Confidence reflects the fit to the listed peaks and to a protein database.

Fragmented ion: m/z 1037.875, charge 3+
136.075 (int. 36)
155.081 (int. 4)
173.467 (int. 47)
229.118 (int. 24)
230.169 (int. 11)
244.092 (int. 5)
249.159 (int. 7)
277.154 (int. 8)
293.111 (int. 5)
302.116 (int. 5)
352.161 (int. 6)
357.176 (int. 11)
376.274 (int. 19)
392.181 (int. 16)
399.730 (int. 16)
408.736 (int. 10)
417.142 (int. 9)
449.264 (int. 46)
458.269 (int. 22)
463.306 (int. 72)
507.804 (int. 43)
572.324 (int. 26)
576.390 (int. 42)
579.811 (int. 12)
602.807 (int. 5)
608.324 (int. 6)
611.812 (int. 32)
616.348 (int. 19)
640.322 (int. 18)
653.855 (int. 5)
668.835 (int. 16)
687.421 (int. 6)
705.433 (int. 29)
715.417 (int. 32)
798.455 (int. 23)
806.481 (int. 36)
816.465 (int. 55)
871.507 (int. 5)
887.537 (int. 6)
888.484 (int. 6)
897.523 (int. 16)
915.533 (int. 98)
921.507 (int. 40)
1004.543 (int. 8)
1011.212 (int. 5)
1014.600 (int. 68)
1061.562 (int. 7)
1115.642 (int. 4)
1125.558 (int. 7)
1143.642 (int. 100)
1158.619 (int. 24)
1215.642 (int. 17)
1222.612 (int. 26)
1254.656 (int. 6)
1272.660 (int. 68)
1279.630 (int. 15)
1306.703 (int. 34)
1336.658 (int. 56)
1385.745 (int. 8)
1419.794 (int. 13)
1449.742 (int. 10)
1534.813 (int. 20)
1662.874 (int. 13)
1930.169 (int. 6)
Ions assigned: 376.274 (y1); 463.306 (y2); 576.390 (y3); 705.433 (y4); 806.481 (y5); 921.507 (y6); 1125.558 (y8); 1222.612 (y9); 611.812 (y9^2+); 1279.630 (y10); 640.322 (y10^2+); 1336.658 (y11); 668.835 (y11^2+); 1449.742 (y12); 616.348 (b4); 715.417 (b5); 816.465 (b6); 915.533 (b7); 1014.600 (b8); 1143.642 (b9); 1306.703 (b10); 1419.794 (b11); 1534.813 (b12); 1662.874 (b13); 687.421 (y4-H2O); 1004.543 (y7-CH4SO); 1061.562 (y8-CH4SO); 1158.619 (y9-CH4SO); 579.811 (y9-CH4SO^2+); 602.807 (y9-H2O^2+); 1215.642 (y10-CH4SO); 608.324 (y10-CH4SO^2+); 1272.660 (y11-CH4SO); 1385.745 (y12-CH4SO); 798.455 (b6-H2O); 897.523 (b7-H2O); 887.537 (a7); 1115.642 (a9); 155.081 (internal GP); 229.118 (internal EV); 244.092 (internal DQ); 249.159 (internal YL-CO); 277.154 (internal YL); 293.111 (internal EY); 302.116 (internal PGM(ox)); 357.176 (internal LDQ); 392.181 (internal VEY); 417.142 (internal PGM(ox)D); 136.075 (Y immonium); 230.169 (tag ion)
Ranking: {"(tmt)-LGSEVTVVEYLDQIGGPGM(ox)DTEISK(tmt)": "secure, 99%"}
Intensity explained: 83% | Backbone bonds with an ion: 20 of 24 | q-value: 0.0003 | Protein match: Dihydrolipoamide dehydrogenase (CTHT_0048590, G0SB20) | Organism: Chaetomium thermophilum

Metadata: Organism(s): Thermochaetoides thermophila. Conditions of this sample: strain: CGMCC 3.17990; material: mycelium; medium: CCM medium; time: 3 days growth; temperature: 30, 50 and 55 °C mixed in one TMT set; fraction: 13. Digestion: trypsin. MS2 spectra: HCD, acquired on Q Exactive Plus.